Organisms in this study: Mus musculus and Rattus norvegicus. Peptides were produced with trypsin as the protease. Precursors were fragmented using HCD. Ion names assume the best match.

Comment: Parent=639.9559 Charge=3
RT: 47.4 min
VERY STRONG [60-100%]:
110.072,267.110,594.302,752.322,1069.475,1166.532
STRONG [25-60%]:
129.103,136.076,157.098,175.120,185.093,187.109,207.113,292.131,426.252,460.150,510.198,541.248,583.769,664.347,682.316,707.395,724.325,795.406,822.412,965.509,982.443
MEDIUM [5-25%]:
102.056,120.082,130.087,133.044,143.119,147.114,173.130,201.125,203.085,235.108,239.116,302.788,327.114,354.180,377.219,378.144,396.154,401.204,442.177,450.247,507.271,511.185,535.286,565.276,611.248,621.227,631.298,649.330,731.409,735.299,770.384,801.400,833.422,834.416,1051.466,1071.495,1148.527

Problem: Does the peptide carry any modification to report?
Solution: Reportable modification: yes; carbamidomethylation on C9.

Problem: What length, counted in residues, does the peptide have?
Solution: 16 residues.

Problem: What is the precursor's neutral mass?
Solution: 1916.846 Da = 3 × (m/z − 1.00728).

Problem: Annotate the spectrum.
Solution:
ion	m/z
y(1)	175.120
y(4)	507.271
y(5)	594.302
y(6)	707.395
y(7)	822.412
y(8)	982.443
y(9)	1069.475
y(10)	1166.532
y(10)++	583.769
b(2)	267.110
b(3)	396.154
b(4)	510.198
b(6)	752.322
y(9)-H2O	1051.466
y(10)-H2O	1148.527
y(11)-H2O++	631.298
b(3)-H2O	378.144
b(5)-H2O	621.227
b(6)-NH3	735.299
a(2)	239.116
a(6)	724.325
internal-PS-CO	157.098
internal-LS-CO	173.130
internal-PS	185.093
internal-LS	201.125
internal-PSC[+57.0215]D	460.150
E immonium	102.056
H immonium	110.072
F immonium	120.082
C(cam) immonium	133.044

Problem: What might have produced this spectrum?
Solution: HEENEIPSC[+57.0215]DLSNFAR - very high

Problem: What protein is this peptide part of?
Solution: Teneurin-4 (Tenm4, Q3UHK6, Mus musculus), residues 1005 to 1020; the same sequence is also encoded elsewhere (other genes: 2).

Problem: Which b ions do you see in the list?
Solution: b2, b3, b4 and b6.

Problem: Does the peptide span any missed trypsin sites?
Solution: None.